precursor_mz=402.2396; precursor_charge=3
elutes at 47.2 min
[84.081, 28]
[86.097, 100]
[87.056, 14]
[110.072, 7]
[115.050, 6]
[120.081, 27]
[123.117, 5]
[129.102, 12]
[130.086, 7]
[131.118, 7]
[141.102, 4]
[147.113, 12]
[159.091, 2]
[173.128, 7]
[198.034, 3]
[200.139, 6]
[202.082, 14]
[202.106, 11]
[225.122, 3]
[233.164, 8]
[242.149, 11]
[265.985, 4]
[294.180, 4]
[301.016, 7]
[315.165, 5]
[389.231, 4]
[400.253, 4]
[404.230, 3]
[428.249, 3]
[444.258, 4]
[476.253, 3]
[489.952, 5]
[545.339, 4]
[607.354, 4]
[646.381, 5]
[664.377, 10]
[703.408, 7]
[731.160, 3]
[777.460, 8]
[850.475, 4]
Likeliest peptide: ISNIIK(+114.04)QFK
ID confidence: 0.99
Precursor error: -0.5 ppm
Backbone bonds with an ion: 5 of 8
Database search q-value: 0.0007
Stretches of unproven order: I1-N3, K6-Q7
Fragment ions:
imm K-17 84.081
imm L/I 86.097
imm N 87.056
imm F 120.081
y_1-18 129.102
y_1-17 130.086
y_1 147.113
a_2 173.128
int. SN 202.082
y_2 294.180
b_3 315.165
y_5(2+) 389.231
a_4 400.253
y_3-18 404.230
b_4 428.249
y_4 664.377
y_5 777.460

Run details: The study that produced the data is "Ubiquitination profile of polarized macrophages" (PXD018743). Biological source: Mus musculus. The sample: material: macrophages; treatment: vehicle (PBS); extract: K-ε-GG ubiquitin remnant peptide enrichment. Proteolysis: trypsin. The measurements used Q Exactive as the mass spectrometer and HCD for fragmentation.